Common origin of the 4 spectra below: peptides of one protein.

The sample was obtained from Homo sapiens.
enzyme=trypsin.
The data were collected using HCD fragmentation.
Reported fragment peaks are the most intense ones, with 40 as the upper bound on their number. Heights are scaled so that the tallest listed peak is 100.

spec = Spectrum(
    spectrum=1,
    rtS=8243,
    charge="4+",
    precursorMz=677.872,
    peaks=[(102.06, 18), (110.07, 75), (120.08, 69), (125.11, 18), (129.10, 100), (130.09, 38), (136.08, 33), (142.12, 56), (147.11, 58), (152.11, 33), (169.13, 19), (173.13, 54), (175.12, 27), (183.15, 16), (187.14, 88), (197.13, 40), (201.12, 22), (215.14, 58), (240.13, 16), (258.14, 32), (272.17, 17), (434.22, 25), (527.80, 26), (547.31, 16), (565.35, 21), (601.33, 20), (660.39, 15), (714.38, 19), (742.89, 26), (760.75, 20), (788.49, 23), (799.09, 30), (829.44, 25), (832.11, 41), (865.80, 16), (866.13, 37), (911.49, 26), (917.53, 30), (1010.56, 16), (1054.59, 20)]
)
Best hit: LTVDEAVRAGLVGPEFHEKLLSAEK (99%)
Fragment annotation: 102.06 = imm(E) | 110.07 = imm(H) | 120.08 = imm(F) | 129.10 = y1-H2O | 130.09 = y1-NH3 | 147.11 = y1 | 173.13 = int. TV-CO | 187.14 = a2 | 197.13 = b2-H2O | 201.12 = int. TV | 215.14 = b2 | 258.14 = y2-H2O | 434.22 = y4 | 527.80 = y9 2+ | 547.31 = y5 | 601.33 = y10 2+ | 660.39 = y6 | 714.38 = y12 2+ | 742.89 = y13 2+ | 760.75 = y21 3+ | 788.49 = y7 | 799.09 = y22 3+ | 832.11 = y23 3+ | 865.80 = y24 3+ | 866.13 = y24 3+ isotope | 917.53 = y8 | 1054.59 = y9

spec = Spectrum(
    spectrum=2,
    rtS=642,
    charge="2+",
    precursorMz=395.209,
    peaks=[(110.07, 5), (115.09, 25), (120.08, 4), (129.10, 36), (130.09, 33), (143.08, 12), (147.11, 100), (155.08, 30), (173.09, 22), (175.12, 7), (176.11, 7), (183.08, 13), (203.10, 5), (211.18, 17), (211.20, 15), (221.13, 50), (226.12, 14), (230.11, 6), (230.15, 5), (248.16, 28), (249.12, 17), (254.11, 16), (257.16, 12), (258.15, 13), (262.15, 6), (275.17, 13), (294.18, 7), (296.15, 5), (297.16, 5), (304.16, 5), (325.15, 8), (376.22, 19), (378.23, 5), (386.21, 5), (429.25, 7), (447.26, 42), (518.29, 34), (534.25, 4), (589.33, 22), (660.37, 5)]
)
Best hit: EAAAATQK (99%)
Fragment annotation: 115.09 = int. AA-CO | 129.10 = y1-H2O | 130.09 = y1-NH3 | 143.08 = int. AA | 147.11 = y1 | 173.09 = a2 | 183.08 = b2-H2O | 230.11 = int. TQ | 254.11 = b3-H2O | 257.16 = y2-H2O | 258.15 = y2-NH3 | 275.17 = y2 | 325.15 = b4-H2O | 376.22 = y3 | 386.21 = precursor-H2O 2+ | 429.25 = y4-H2O | 447.26 = y4 | 518.29 = y5 | 589.33 = y6 | 660.37 = y7

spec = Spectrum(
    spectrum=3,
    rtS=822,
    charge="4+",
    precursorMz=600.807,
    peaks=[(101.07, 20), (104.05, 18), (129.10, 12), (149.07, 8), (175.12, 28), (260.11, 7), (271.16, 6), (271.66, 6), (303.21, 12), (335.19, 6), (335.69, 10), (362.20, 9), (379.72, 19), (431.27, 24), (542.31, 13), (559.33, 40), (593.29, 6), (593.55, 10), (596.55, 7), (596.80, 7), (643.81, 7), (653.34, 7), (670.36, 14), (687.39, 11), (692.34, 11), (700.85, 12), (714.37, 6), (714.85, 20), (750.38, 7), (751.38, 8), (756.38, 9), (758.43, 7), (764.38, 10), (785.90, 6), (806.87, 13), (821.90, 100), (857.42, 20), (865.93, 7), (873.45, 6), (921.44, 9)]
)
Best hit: MQEEVVRREEAAVDAQQQKR (99%)
Fragment annotation: 101.07 = imm(Q) | 104.05 = imm(M) | 175.12 = y1 | 260.11 = b2 | 271.66 = y4-NH3 2+ | 303.21 = y2 | 335.69 = y5-NH3 2+ | 379.72 = y6 2+ | 431.27 = y3 | 542.31 = y4-NH3 | 559.33 = y4 | 596.55 = precursor-NH3 4+ | 596.80 = precursor-NH3 4+ isotope | 643.81 = b10 2+ | 670.36 = y5-NH3 | 687.39 = y5 | 714.37 = y18 3+ | 714.85 = b12 2+ | 756.38 = y13-NH3 2+ | 758.43 = y6 | 764.38 = b13 2+ | 821.90 = b14 2+ | 857.42 = b15 2+ | 873.45 = y7 | 921.44 = b16 2+

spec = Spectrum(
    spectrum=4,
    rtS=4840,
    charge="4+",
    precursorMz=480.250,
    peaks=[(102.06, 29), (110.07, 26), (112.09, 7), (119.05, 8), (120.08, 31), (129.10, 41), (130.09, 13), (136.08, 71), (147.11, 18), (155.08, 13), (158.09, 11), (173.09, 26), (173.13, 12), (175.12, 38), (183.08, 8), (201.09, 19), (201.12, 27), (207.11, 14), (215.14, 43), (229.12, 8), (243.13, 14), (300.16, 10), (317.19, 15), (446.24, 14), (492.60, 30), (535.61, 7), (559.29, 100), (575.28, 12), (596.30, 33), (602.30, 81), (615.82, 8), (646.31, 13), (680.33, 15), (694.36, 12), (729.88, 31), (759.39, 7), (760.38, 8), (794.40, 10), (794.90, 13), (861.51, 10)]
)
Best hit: LEAEAGRFRELAEEAAR (99%)
Fragment annotation: 102.06 = imm(E) | 112.09 = imm(R-NH3) | 120.08 = imm(F) | 158.09 = y1-NH3 | 173.09 = int. EA-CO | 175.12 = y1 | 183.08 = int. EA-H2O | 201.09 = int. EA | 215.14 = a2 | 243.13 = b2 | 317.19 = y3 | 446.24 = y4 | 492.60 = y13 3+ | 535.61 = y14 3+ | 559.29 = y15 3+ | 575.28 = y5 | 602.30 = y16 3+ | 646.31 = y6 | 694.36 = y12-NH3 2+ | 729.88 = y13-NH3 2+ | 759.39 = y7 | 794.40 = y14-NH3 2+ | 794.90 = y14-NH3 2+ isotope

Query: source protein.
Plectin (PLEC, Q15149).